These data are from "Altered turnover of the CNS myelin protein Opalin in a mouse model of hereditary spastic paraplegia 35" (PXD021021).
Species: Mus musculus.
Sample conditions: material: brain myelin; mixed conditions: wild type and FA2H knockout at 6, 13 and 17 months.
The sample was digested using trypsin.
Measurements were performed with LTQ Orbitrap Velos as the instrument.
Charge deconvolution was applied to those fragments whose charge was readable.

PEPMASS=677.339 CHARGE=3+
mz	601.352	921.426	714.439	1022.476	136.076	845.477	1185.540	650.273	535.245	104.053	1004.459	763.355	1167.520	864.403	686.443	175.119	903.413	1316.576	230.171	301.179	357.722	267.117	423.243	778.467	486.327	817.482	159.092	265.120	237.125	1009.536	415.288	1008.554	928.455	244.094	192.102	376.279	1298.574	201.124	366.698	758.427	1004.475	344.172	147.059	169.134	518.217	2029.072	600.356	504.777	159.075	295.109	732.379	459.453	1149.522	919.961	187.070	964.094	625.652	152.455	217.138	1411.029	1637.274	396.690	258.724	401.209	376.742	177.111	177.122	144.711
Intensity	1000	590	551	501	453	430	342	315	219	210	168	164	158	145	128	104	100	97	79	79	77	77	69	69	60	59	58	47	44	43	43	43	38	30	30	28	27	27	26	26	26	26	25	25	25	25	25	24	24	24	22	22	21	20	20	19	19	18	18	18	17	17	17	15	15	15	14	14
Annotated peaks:
mz,ion
601.35,b_4
921.43,y_7
714.44,b_5
1022.48,y_8
136.08,imm. Y
845.48,b_6
1185.54,y_9
650.27,y_4
535.25,y_3
104.05,imm. M
1004.46,y_8-H2O
763.36,y_5
1167.52,y_9-H2O
864.40,y_6
686.44,a_5
175.12,y_1
903.41,y_7-H2O
1316.58,y_10
230.17,tag ion
301.18,b_4^2
357.72,b_5^2
423.24,b_6^2
486.33,b_3
817.48,a_6
159.09,imm. W
265.12,internal YT
237.13,internal YT-CO
415.29,b_2
1008.55,b_7
928.46,b_14^2
244.09,internal GAD
1298.57,y_10-H2O
344.17,y_2-NH3
518.22,y_3-NH3
504.78,b_7^2
159.08,internal TG
187.07,internal AD
Best candidate: K[TMT6plex]GADIMYTGTLDC[Propionamide]WR [98%]
Elemental formula: C86[13C]4H141N22[15N]O26S2
Calculated monoisotopic mass: 2028.9964 Da
Intensity explained: 89%
Bonds covered: 12 of 14